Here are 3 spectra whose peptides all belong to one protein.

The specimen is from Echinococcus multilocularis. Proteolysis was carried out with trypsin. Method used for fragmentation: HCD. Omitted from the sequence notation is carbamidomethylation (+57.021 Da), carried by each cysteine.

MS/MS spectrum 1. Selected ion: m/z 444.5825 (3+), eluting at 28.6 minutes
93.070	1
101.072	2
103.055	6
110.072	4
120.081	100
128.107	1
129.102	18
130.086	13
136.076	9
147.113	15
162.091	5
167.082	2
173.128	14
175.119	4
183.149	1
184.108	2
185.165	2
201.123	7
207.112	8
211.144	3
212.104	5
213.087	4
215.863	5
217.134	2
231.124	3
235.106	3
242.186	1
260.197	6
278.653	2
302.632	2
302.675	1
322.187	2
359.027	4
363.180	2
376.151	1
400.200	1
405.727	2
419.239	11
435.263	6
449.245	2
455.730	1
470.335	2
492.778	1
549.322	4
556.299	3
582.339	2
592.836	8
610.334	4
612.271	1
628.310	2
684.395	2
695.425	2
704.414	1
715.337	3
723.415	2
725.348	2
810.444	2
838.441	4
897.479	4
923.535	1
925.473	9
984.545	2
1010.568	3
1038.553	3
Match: FSLDNREPLIK
Probability correct: 0.99
Fragment ions:
immonium F 120.081
y1-H2O+ 129.102
y1+ 147.113
int SL-CO 173.128
y1-NH3+ 130.086
a2+ 207.112
y10++ 592.836
int SL 201.123
y7++ 435.263
y2+ 260.197
y9++ 549.322
b2+ 235.106
int PL 211.144
y4+ 470.335
y8+ 984.545
y2-H2O+ 242.186
y8++ 492.778
int PL-CO 183.149

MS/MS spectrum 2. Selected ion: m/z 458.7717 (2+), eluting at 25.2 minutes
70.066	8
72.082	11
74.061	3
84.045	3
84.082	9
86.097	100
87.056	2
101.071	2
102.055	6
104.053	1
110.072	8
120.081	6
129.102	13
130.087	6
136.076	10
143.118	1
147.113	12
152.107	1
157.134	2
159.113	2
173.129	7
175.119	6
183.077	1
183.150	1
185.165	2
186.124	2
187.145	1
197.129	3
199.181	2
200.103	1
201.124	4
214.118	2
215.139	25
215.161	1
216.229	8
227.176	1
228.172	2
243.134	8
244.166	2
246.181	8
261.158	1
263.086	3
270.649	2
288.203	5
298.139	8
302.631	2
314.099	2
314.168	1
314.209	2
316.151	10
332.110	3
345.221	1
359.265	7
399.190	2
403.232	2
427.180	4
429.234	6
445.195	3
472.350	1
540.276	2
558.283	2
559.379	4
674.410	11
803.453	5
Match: LEDSILVK
Probability correct: 0.99
Fragment ions:
immonium L/I 86.097
a2+ 215.139
y1-H2O+ 129.102
y1+ 147.113
immonium V 72.082
y6+ 674.410
int DSI 316.151
immonium K-NH3 84.082
int DSI-H2O 298.139
y2+ 246.181
b2+ 243.134
int SI-CO 173.129
y3+ 359.265
immonium E 102.055
int DSIL 429.234
y1-NH3+ 130.087
y7+ 803.453
b4-H2O+ 427.180
int SI 201.124
y5+ 559.379
b4+ 445.195
int EDS 332.110
immonium E-H2O 84.045
int SIL 314.209
int IL-CO 199.181
y2-H2O+ 228.172
b5+ 558.283
int EDS-H2O 314.099
y4+ 472.350
int IL 227.176

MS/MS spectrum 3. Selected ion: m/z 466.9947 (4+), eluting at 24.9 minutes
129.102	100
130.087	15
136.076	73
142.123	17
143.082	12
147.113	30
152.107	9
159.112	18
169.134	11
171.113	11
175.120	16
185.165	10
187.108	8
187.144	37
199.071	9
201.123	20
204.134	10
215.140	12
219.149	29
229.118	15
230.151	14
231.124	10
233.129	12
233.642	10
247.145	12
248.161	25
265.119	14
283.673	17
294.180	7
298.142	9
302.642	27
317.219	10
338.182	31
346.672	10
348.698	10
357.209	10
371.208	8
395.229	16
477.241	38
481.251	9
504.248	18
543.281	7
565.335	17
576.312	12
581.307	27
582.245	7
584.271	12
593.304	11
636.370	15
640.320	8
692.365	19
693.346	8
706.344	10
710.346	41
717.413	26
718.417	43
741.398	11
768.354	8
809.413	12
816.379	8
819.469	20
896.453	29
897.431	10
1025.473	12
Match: TKHNLFVESVEDYRK
Probability correct: 0.99
Fragment ions:
y1-H2O+ 129.102
immonium Y 136.076
y5+ 710.346
y1+ 147.113
y7+ 896.453
y4+ 581.307
y8-H2O++ 504.248
y1-NH3+ 130.087
b2+ 230.151
y6+ 809.413
y8+ 1025.473
b6+ 741.398
y3++ 233.642
y5-H2O++ 346.672
b4+ 481.251
b6++ 371.208

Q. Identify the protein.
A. T-complex protein 1 subunit epsilon (EmuJ_000717700, A0A068Y534).

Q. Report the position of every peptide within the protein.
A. FSLDNREPLIK (160-170), LEDSILVK (222-229), TKHNLFVESVEDYRK (265-279).

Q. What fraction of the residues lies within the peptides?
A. Sequence coverage: 34/543 residues, 6%.